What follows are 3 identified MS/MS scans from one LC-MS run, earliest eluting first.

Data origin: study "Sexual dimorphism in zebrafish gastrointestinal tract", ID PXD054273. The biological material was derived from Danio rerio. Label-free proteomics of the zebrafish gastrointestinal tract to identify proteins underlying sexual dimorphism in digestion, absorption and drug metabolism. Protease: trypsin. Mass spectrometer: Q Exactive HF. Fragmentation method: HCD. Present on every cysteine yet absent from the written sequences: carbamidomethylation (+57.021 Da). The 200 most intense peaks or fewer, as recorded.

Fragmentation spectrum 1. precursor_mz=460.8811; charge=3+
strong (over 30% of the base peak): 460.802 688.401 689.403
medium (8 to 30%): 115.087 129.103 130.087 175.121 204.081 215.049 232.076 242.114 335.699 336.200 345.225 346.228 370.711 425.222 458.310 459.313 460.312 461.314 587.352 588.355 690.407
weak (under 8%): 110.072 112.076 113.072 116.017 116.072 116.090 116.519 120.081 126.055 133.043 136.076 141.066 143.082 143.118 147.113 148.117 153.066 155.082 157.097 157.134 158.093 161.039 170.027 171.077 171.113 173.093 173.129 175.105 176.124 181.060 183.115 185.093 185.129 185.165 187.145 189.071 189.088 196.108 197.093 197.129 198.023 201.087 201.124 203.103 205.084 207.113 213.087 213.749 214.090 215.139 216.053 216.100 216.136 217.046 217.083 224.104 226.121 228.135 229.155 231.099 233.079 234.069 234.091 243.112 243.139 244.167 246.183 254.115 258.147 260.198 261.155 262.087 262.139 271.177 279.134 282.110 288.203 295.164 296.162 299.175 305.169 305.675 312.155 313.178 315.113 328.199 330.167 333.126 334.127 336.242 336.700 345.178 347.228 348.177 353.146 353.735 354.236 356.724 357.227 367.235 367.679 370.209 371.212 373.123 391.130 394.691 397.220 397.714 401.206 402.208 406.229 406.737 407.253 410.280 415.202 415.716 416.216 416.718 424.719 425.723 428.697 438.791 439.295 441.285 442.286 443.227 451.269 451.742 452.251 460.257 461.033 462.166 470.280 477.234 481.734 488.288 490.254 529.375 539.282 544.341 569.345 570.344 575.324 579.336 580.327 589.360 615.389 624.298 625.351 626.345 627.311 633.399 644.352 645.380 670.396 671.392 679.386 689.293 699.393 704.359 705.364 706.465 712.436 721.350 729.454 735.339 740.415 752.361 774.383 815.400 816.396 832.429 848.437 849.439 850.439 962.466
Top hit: TTSESTFHIDDK, 90%
Bonds covered: 8 of 11
Interpreted peaks: Imm-H at 110.072; Imm-F at 120.081; y1-H2O at 129.103; y1-NH3 at 130.087; y1 at 147.113; y1 M+1 at 148.117; a2 at 175.105; b2-H2O at 185.093; y3^2 at 189.088; b2 at 203.103; y2 at 262.139; y8^2 at 481.734; y4 at 490.254; y5 at 627.311; y6 at 774.383; y8 at 962.466

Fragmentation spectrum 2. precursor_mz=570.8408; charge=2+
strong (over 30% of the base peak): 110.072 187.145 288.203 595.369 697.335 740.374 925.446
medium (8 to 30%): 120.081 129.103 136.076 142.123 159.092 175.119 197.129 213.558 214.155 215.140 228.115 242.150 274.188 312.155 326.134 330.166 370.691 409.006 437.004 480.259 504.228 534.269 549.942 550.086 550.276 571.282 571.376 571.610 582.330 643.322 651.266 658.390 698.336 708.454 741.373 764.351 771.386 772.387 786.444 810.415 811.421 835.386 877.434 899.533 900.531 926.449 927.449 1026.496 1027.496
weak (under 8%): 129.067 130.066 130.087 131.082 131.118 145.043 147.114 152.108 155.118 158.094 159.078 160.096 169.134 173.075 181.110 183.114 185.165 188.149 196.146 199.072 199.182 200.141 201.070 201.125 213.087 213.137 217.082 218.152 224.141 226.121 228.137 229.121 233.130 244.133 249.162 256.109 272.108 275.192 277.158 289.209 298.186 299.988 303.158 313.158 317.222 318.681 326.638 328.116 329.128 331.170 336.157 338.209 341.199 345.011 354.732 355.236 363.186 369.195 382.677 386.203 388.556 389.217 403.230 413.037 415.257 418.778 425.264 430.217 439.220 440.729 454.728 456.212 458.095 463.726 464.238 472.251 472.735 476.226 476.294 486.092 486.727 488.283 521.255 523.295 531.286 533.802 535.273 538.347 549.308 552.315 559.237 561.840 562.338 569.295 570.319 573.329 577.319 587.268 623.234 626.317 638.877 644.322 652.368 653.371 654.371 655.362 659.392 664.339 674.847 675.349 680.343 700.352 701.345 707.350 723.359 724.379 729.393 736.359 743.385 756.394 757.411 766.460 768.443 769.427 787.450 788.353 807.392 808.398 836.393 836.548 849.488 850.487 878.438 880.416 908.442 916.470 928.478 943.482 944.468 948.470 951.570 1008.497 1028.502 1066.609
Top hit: QILQGLVDVR, 90%
Bonds covered: 7 of 9
Interpreted peaks: y1-NH3 at 158.094; y1 at 175.119; a2 at 214.155; b2-H2O at 224.141; b2 at 242.150; y2 at 274.188; y2 M+1 at 275.192; b3-NH3 at 338.209; b3 at 355.236; y3 at 389.217; y4 at 488.283; prec-H2O^2 at 561.840; prec-H2O^2 M+1 at 562.338; y6 at 658.390; y6 M+1 at 659.392; y7-H2O at 768.443; y7-NH3 at 769.427; y7 at 786.444; y7 M+1 at 787.450; b8-H2O at 849.488; b8-H2O M+1 at 850.487; y8 at 899.533; y8 M+1 at 900.531

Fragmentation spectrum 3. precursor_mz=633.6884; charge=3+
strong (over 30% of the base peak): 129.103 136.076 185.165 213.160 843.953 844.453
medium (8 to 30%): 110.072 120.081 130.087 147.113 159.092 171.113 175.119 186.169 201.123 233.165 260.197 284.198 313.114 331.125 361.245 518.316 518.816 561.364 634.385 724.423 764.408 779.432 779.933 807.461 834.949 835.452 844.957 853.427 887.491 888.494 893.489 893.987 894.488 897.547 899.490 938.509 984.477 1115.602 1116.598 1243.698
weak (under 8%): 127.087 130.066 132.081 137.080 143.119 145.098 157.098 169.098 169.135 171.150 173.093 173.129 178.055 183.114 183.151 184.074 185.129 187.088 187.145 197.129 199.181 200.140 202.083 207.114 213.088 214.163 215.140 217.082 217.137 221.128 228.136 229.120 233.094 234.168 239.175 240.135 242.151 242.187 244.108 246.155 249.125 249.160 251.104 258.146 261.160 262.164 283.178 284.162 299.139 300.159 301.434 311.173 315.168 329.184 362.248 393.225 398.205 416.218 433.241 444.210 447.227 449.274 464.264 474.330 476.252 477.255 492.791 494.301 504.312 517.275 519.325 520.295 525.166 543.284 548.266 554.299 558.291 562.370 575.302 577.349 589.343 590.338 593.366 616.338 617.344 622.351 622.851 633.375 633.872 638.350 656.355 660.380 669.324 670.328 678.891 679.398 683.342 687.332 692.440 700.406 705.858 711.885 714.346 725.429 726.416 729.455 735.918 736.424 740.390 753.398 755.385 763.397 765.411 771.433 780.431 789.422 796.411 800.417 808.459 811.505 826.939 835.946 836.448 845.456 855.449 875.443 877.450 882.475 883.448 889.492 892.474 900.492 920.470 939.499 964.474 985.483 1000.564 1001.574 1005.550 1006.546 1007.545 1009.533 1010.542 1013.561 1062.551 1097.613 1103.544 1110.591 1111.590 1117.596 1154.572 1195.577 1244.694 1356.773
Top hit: LVESNLKDIYYSITIK, 99%
Bonds covered: 15 of 15
Interpreted peaks: y1-H2O at 129.103; y1-NH3 at 130.087; Imm-Y at 136.076; Imm-Y M+1 at 137.080; y1 at 147.113; int SI-CO at 173.129; int SI-H2O at 183.114; int SN-H2O at 184.074; a2 at 185.165; a2 M+1 at 186.169; int IT-CO at 187.145; int IT-H2O at 197.129; int NL-CO at 200.140; int SI at 201.123; int SN at 202.083; b2 at 213.160; b2 M+1 at 214.163; int IT at 215.140; int ES at 217.082; int NL at 228.136; int VE at 229.120; int YS-H2O at 233.094; y2-H2O at 242.187; int YS at 251.104; y2 at 260.197; int ESN-H2O at 313.114; int SNL at 315.168; int ESN at 331.125; y3 at 361.245; y3 M+1 at 362.248; int ESNL at 444.210; y4 at 474.330; b5 at 543.284; y5 at 561.364; y5 M+1 at 562.370; y10^2 at 622.351; y10^2 M+1 at 622.851; b6-H2O at 638.350; y11^2 at 678.891; y11^2 M+1 at 679.398; y6 at 724.423; y6 M+1 at 725.429; y12^2 at 735.918; y12^2 M+1 at 736.424; y13^2 at 779.432; y13^2 M+1 at 779.933; y13^2 M+2 at 780.431; y14-H2O^2 at 834.949; y14-H2O^2 M+1 at 835.452; y14^2 at 843.953; y14^2 M+1 at 844.453; y14^2 M+2 at 844.957; y14^2 M+3 at 845.456; y7 at 887.491; y7 M+1 at 888.494; y7 M+2 at 889.492; y15^2 at 893.489; y15^2 M+1 at 893.987; y15^2 M+2 at 894.488; b8 at 899.490; b8 M+1 at 900.492; y9 at 1115.602; y9 M+1 at 1116.598; y9 M+2 at 1117.596; y10 at 1243.698; y10 M+1 at 1244.694; y11 at 1356.773